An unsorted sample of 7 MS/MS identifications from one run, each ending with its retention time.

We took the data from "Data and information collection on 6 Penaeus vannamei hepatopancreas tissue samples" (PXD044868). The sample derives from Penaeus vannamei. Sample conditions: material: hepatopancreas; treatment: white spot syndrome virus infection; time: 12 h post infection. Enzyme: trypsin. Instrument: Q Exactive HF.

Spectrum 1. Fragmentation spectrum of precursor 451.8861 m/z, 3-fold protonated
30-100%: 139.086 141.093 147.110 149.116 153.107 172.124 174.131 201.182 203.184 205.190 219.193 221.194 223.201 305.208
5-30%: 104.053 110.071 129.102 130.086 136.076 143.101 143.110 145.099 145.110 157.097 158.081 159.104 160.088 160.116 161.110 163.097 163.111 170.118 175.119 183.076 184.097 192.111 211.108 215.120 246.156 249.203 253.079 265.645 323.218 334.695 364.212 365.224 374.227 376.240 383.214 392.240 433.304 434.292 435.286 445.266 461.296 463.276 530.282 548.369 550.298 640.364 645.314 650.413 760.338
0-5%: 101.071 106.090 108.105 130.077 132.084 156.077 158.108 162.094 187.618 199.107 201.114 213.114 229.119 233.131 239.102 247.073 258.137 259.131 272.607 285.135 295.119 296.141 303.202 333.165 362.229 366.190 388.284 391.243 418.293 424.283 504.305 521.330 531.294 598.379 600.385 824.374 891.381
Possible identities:
* [iTRAQ8plex]-SAMDDFHAR [0.99]
Peak assignments: 104.053 imm M; 110.071 imm H; 175.119 y1; 192.111 y3 2+; 246.156 y2; 265.645 y4 2+; 366.190 y3-NH3; 383.214 y3; 392.240 b1; 435.286 a2; 445.266 b2-H2O; 463.276 b2; 530.282 y4; 645.314 y5; 760.338 y6; 824.374 b5; 891.381 y7
Recorded at 25.5 min

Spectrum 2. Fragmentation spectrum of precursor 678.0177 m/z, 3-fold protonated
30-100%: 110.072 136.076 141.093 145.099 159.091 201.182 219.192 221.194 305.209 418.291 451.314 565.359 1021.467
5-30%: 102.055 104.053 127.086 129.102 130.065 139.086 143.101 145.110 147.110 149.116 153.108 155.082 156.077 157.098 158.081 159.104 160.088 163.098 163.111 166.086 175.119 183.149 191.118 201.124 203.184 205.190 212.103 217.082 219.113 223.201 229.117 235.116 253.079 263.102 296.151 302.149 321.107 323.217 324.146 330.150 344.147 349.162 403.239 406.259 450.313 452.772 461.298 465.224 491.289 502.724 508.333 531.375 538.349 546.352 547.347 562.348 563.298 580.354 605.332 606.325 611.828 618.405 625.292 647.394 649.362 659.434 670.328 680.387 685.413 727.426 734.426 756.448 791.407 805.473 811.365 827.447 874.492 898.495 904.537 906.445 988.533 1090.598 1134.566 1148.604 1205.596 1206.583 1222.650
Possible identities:
* [iTRAQ8plex]-WNWN[Deamidated]DIAFDNK[iTRAQ8plex] [0.98]
Peak assignments: 159.091 imm W; 344.147 internal-N[Deamidated]DI; 451.314 y1; 491.289 b1; 547.347 y2-H2O; 565.359 y2; 605.332 b2; 680.387 y3; 791.407 b3; 827.447 y4; 898.495 y5; 906.445 b4; 1021.467 b5; 1134.566 b6; 1205.596 b7
Recorded at 49.6 min

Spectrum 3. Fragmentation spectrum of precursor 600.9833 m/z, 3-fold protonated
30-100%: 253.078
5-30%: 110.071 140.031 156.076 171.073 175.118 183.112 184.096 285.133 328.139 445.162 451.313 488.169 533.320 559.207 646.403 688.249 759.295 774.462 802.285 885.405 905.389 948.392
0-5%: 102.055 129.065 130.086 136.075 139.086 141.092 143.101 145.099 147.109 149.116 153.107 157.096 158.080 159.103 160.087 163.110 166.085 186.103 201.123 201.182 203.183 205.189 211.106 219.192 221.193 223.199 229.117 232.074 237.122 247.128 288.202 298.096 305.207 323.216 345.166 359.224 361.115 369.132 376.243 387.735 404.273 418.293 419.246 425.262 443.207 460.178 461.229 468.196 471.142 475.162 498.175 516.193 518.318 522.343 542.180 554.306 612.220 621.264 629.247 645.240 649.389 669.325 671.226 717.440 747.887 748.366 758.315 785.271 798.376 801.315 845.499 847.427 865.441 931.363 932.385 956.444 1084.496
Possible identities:
* [iTRAQ8plex]-IDIAGAASEDELRH [0.99]
Peak assignments: 102.055 imm E; 110.071 imm H; 156.076 y1; 418.293 b1; 425.262 y3; 443.207 y7 2+; 533.320 b2; 554.306 y4; 646.403 b3; 669.325 y5; 717.440 b4; 774.462 b5; 798.376 y6; 845.499 b6; 885.405 y7; 956.444 y8; 1084.496 y10
Recorded at 37.0 min

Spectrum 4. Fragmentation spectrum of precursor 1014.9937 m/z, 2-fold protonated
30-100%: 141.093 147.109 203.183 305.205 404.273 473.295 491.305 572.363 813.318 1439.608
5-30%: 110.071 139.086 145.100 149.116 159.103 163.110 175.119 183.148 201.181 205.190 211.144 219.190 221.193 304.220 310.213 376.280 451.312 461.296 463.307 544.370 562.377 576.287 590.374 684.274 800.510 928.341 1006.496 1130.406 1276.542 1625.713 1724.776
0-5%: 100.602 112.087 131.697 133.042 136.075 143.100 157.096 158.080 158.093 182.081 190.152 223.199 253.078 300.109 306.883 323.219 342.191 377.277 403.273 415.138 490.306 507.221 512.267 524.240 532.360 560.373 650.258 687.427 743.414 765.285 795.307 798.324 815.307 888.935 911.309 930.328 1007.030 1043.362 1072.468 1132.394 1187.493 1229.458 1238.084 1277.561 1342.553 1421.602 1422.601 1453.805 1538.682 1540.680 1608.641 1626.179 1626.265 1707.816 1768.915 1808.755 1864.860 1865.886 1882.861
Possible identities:
* [iTRAQ8plex]-VSVPIVSDDEC[Carbamidomethyl]RDAY [0.99]
Peak assignments: 112.087 imm R-NH3; 133.042 imm C(cam); 136.075 imm Y; 182.081 y1; 183.148 internal-PI-CO; 211.144 internal-PI; 310.213 internal-VPI; 376.280 a1; 404.273 b1; 463.307 a2; 473.295 b2-H2O; 491.305 b2; 507.221 y4-NH3; 512.267 internal-PIVSD; 524.240 y4; 562.377 a3; 572.363 b3-H2O; 590.374 b3; 684.274 y5; 687.427 b4; 795.307 y6-H2O; 800.510 b5; 813.318 y6; 888.935 b13 2+; 911.309 y7-NH3; 928.341 y7; 1006.496 parent-NH3 2+; 1043.362 y8; 1130.406 y9; 1229.458 y10; 1342.553 y11; 1421.602 y12-H2O; 1422.601 y12-NH3; 1439.608 y12; 1538.682 y13; 1625.713 y14
Recorded at 40.8 min

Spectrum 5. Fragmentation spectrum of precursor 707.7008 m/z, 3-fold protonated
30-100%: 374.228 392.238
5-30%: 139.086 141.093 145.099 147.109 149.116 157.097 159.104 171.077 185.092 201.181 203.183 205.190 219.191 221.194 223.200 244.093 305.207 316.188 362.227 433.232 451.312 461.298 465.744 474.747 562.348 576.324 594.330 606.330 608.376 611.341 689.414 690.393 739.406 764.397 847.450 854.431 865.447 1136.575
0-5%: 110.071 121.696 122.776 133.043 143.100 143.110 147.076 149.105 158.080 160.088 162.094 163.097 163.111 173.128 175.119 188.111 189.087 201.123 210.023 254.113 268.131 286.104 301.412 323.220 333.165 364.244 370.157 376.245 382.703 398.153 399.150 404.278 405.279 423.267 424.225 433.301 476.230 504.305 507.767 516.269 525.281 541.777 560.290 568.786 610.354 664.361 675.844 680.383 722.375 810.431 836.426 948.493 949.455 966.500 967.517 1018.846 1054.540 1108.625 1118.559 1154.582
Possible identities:
* [iTRAQ8plex]-GVTSDTTTSLN[Deamidated]QC[Carbamidomethyl]K[iTRAQ8plex] [0.95]
Peak assignments: 133.043 imm C(cam); 362.227 b1; 433.301 a2; 451.312 y1; 461.298 b2; 562.348 b3; 594.330 y2-NH3; 611.341 y2; 722.375 y3-NH3; 739.406 y3; 764.397 b5; 847.450 b6-H2O; 854.431 y4; 865.447 b6; 948.493 b7-H2O; 966.500 b7; 967.517 y5; 1054.540 y6; 1136.575 b9-H2O; 1154.582 b9
Recorded at 25.8 min

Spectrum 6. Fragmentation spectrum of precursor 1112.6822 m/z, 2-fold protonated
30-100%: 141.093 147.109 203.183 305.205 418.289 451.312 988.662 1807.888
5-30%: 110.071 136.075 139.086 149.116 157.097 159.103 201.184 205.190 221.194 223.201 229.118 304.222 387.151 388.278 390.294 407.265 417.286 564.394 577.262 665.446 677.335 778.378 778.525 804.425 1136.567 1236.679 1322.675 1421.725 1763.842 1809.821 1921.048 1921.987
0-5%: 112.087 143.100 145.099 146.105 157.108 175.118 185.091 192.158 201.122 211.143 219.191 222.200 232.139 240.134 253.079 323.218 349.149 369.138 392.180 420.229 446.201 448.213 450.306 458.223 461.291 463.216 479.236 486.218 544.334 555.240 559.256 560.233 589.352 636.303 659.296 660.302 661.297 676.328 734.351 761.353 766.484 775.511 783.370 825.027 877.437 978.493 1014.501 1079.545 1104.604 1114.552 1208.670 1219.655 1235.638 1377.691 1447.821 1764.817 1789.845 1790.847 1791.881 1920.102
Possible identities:
* VEYANVQK[iTRAQ8plex]PILTIK[iTRAQ8plex] [0.99]
Peak assignments: 136.075 imm Y; 201.122 a2; 229.118 b2; 392.180 b3; 451.312 y1; 463.216 b4; 559.256 b5-H2O; 560.233 b5-NH3; 564.394 y2; 577.262 b5; 659.296 b6-NH3; 665.446 y3; 676.328 b6; 778.525 y4; 988.662 y6; 1219.655 b8-NH3; 1236.679 b8
Recorded at 39.6 min

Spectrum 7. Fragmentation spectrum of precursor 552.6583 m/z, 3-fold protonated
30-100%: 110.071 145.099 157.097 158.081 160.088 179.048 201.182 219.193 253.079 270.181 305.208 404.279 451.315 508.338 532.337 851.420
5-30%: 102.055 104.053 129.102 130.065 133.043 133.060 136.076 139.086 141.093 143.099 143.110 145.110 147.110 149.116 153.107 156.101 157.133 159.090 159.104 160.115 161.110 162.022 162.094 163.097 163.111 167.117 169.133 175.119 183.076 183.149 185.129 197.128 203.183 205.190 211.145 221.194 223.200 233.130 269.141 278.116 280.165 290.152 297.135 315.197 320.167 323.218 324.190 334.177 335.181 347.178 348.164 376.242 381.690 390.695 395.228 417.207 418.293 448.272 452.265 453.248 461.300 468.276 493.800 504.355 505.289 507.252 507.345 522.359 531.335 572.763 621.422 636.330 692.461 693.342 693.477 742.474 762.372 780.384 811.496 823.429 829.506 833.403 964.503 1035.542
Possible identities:
* [iTRAQ8plex]-AEMGSAIALGK[iTRAQ8plex] [0.99]
Peak assignments: 102.055 imm E; 104.053 imm M; 451.315 y1; 505.289 b2; 508.338 y2; 621.422 y3; 636.330 b3; 692.461 y4; 762.372 b5-H2O; 780.384 b5; 823.429 a6; 833.403 b6-H2O; 851.420 b6; 964.503 b7; 1035.542 b8
Recorded at 37.5 min